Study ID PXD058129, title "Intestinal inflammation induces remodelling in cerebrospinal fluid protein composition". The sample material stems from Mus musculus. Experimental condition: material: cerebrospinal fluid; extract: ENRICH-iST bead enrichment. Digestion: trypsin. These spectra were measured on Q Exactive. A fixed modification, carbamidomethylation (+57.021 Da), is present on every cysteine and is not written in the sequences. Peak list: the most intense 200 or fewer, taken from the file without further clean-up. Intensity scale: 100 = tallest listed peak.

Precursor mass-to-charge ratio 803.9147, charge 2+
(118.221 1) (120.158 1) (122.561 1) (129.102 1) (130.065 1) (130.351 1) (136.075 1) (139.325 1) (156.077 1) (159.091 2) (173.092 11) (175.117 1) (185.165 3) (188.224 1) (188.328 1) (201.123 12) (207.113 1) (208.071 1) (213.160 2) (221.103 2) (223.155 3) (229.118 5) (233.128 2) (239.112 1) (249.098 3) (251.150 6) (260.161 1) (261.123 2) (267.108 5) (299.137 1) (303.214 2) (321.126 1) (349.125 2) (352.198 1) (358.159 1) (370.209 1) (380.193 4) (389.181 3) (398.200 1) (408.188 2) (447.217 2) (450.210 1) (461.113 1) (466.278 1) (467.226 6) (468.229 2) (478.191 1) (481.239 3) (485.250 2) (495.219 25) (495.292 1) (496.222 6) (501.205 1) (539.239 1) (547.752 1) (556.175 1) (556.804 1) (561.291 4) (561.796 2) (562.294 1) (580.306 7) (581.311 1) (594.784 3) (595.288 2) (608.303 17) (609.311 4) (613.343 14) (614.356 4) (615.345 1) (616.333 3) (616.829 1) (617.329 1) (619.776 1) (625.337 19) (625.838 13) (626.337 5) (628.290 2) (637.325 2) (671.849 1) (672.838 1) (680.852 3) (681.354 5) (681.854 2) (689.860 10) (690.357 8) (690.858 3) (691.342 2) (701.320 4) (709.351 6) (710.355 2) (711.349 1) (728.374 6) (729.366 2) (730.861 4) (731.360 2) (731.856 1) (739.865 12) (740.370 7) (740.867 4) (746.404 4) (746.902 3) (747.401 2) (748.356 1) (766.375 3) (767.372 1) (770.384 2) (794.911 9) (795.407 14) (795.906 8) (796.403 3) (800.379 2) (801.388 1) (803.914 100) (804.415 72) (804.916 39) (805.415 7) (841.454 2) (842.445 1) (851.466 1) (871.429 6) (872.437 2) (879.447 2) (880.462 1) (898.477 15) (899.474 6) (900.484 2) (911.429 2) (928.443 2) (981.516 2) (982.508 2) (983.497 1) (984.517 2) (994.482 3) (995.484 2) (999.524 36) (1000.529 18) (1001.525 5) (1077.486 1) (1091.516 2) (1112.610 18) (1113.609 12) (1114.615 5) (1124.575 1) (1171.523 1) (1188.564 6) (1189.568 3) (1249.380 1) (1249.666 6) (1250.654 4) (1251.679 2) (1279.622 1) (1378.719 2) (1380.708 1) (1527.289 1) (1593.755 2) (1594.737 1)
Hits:
1. DIEHLTGLDFYRK: 99%
Modified residues: none | Formula: C73H111N19O22 | Bond coverage: 12 of 12 | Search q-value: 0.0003 | Protein's organism: Mus musculus | Precursor neutral mass: 1605.815 Da
Annotation: precursor^2 at 803.914 | precursor^2 isotope at 804.415 | precursor^2 2nd isotope at 804.916 | y8 at 999.524 | b4 at 495.219 | y10^2 at 625.337 | y8 isotope at 1000.529 | y9 at 1112.610 | b5 at 608.303 | y7 at 898.477 | y4 at 613.343 | precursor-NH3^2 at 795.407 | y10^2 isotope at 625.838 | a2 at 201.123 | y9 isotope at 1113.609 | y11^2 at 689.860 | precursor-H2O^2 at 794.911 | y11^2 isotope at 690.357 | precursor-NH3^2 isotope at 795.906 | precursor^2 3rd isotope at 805.415 | a5 at 580.306 | y7 isotope at 899.474 | a4 at 467.226 | y5 at 728.374 | y10 at 1249.666 | b4 isotope at 496.222 | int. HL at 251.150 | b6 at 709.351 | y9 2nd isotope at 1114.615 | int. EH at 267.108 | y8 2nd isotope at 1001.525 | y10^2 2nd isotope at 626.337 | a6 at 681.354 | b2 at 229.118 | b5 isotope at 609.311 | b12^2 at 730.861 | y12^2 at 746.404 | int. IEH at 380.193 | y11-H2O^2 at 680.852 | b9 at 994.482 | precursor-NH3^2 2nd isotope at 796.403 | y10-H2O^2 at 616.333 | b7 at 766.375 | y11^2 2nd isotope at 690.858 | int. EH-H2O at 249.098 | int. EHLT at 481.239 | y12^2 isotope at 746.902 | int. HL-CO at 223.155 | y8-H2O at 981.516 | b6 isotope at 710.355 | b12^2 isotope at 731.360 | y7 2nd isotope at 900.484 | y11 at 1378.719 | b9 isotope at 995.484 | b8 at 879.447 | y2 at 303.214 | a4 isotope at 468.229 | y12^2 2nd isotope at 747.401 | b6-H2O at 691.342 | y6 at 841.454 | b12^2 2nd isotope at 731.856 | a8 at 851.466 | b7-H2O at 748.356 | b3 at 358.159 | a5 isotope at 581.311 | int. HLT at 352.198 | y7-H2O at 880.462 | y3 at 466.278 | b7 isotope at 767.372 | y5-NH3 at 711.349 | immonium Y at 136.075 | y9^2 at 556.804 | int. EH-CO at 239.112 | y1-H2O at 129.102